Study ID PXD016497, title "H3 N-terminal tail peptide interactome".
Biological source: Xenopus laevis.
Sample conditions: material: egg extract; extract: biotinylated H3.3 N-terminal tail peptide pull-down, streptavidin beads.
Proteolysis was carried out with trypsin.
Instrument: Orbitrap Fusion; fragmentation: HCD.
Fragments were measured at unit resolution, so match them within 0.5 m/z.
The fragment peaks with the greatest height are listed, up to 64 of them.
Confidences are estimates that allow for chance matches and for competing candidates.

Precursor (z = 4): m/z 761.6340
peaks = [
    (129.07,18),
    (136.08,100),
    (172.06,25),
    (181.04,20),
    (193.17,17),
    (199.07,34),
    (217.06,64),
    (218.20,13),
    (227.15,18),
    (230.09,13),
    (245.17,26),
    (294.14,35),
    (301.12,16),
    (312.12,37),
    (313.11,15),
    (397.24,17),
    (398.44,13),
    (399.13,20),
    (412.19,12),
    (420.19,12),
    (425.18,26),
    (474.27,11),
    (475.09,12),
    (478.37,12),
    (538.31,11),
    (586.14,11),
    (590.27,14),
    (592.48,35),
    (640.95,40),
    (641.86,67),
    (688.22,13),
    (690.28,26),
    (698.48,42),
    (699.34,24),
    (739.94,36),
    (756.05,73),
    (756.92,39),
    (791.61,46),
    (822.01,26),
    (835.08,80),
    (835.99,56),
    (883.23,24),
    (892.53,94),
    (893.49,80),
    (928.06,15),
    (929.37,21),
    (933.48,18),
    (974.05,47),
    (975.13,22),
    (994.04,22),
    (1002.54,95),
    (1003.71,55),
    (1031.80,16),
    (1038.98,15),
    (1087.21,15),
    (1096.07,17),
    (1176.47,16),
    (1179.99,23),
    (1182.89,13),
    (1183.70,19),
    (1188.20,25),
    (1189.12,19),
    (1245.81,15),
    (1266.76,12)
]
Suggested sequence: MLPTIIADNAGYDSADLVSQLRAAHSEGK
Chance of being right: 99%
Mods: none
Calculated mass: 3042.5080 Da
Precursor mass error: -0.4 ppm
Explained intensity: 48%
Measured neutral mass: 3042.507 Da
Peak assignments: y1-H2O at 129.07, immonium Y at 136.08, a2 at 217.06, b2-H2O at 227.15, b2 at 245.17, y4 at 420.19, b4-H2O at 425.18, b5-H2O at 538.31, y11++ at 592.48, y12++ at 641.86, y13++ at 698.48, y14++ at 756.05, y15++ at 791.61, y16++ at 835.08, y17++ at 892.53, y18++ at 974.05, y19++ at 1002.54, b20++ at 1038.98, y11 at 1183.70, y23++ at 1188.20